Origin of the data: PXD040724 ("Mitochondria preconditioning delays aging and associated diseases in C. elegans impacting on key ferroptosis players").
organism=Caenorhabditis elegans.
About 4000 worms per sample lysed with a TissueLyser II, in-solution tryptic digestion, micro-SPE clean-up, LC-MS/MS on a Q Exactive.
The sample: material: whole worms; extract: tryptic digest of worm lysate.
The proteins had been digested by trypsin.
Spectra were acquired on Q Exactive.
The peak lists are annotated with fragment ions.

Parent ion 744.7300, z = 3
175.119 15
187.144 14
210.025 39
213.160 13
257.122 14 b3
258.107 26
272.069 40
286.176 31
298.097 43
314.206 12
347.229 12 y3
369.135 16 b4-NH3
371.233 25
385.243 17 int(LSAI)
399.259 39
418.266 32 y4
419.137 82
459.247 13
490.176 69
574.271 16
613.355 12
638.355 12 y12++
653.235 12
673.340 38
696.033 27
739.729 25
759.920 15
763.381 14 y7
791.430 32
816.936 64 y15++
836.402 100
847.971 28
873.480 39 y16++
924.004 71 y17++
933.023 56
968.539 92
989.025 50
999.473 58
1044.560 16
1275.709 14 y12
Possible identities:
1. GAQETIDELSAIKLETDASLK 90%
Modifications: none
Monoisotopic mass: 2231.1533 Da
Neutral mass: 2231.168 Da
Stretches of unproven order: G1-Q3, D7-L9, S10-L14, E15-D17, S19-K21